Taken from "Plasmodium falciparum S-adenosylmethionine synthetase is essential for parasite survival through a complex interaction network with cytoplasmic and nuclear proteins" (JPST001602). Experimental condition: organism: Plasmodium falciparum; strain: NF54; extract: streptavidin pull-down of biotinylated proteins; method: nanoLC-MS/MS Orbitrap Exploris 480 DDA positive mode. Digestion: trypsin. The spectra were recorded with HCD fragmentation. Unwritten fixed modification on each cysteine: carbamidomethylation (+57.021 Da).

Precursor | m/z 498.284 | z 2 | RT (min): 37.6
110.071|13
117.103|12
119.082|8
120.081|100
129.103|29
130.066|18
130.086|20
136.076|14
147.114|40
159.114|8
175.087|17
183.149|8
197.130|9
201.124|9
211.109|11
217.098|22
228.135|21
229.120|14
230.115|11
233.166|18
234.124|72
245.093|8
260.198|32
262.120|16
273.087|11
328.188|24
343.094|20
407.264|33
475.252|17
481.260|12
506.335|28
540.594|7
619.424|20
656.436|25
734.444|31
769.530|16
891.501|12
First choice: NFDIVFLK, 99%
Modified residues: none
Elemental formula: C49H74N10O12
Matched intensity: 61%
Backbone bonds with an ion: 6 of 7
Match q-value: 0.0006
Stretches of unproven order: N1-F2
Identified fragments:
imm(F) 120.081
a2 234.124
y1 147.114
y3 407.264
y2 260.198
y6 734.444
y1-H2O 129.103
y4 506.335
DIV internal 328.188
y1-NH3 130.086
y5 619.424
b2 262.120
DI internal 229.120
DI-CO internal 201.124
b2-NH3 245.093